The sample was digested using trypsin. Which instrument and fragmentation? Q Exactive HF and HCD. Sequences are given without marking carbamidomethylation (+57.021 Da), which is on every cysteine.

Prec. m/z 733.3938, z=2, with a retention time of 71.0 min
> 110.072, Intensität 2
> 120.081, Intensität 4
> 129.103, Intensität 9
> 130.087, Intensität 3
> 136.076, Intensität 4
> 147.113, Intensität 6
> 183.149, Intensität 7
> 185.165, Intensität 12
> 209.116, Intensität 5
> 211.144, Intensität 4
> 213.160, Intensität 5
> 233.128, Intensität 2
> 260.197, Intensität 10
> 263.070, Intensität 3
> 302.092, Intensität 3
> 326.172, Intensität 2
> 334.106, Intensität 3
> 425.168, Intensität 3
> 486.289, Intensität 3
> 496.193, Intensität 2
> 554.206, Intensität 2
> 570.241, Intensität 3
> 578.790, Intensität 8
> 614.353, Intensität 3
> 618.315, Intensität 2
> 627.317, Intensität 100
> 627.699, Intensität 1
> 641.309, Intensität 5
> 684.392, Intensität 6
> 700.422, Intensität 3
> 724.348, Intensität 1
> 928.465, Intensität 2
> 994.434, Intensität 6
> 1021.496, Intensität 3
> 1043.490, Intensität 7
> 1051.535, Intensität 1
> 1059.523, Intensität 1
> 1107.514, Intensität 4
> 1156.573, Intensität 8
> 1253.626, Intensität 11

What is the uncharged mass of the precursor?
1464.773 Da; that is (m/z − 1.00728) times 2.

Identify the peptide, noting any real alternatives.
IVPLDDEPTPELK
Match confidence: near certain
Other contenders: nothing close

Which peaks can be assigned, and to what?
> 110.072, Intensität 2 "?"
> 120.081, Intensität 4 "?"
> 129.103, Intensität 9 "y1-H2O"
> 130.087, Intensität 3 "y1-NH3"
> 136.076, Intensität 4 "?"
> 147.113, Intensität 6 "y1"
> 183.149, Intensität 7 "internal PL-CO"
> 185.165, Intensität 12 "a2"
> 209.116, Intensität 5 "?"
> 211.144, Intensität 4 "internal PL"
> 213.160, Intensität 5 "b2"
> 233.128, Intensität 2 "?"
> 260.197, Intensität 10 "y2"
> 263.070, Intensität 3 "?"
> 302.092, Intensität 3 "?"
> 326.172, Intensität 2 "internal PLD"
> 334.106, Intensität 3 "?"
> 425.168, Intensität 3 "?"
> 486.289, Intensität 3 "y4"
> 496.193, Intensität 2 "?"
> 554.206, Intensität 2 "?"
> 570.241, Intensität 3 "internal PLDDE"
> 578.790, Intensität 8 "y10(2+)"
> 614.353, Intensität 3 "?"
> 618.315, Intensität 2 "y11-H2O(2+)"
> 627.317, Intensität 100 "y11(2+)"
> 627.699, Intensität 1 "?"
> 641.309, Intensität 5 "?"
> 684.392, Intensität 6 "y6"
> 700.422, Intensität 3 "?"
> 724.348, Intensität 1 "?"
> 928.465, Intensität 2 "y8"
> 994.434, Intensität 6 "?"
> 1021.496, Intensität 3 "?"
> 1043.490, Intensität 7 "y9"
> 1051.535, Intensität 1 "?"
> 1059.523, Intensität 1 "?"
> 1107.514, Intensität 4 "?"
> 1156.573, Intensität 8 "y10"
> 1253.626, Intensität 11 "y11"

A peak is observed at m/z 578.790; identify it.
The peak at m/z 578.790 is y10(2+): the last 10 residues (LDDEPTPELK), charge 2+.

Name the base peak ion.
That peak, m/z 627.317, is y11(2+): the last 11 residues (PLDDEPTPELK), charge 2+.

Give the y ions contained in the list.
y1, y2, y4, y6, y8, y9, y10 and y11.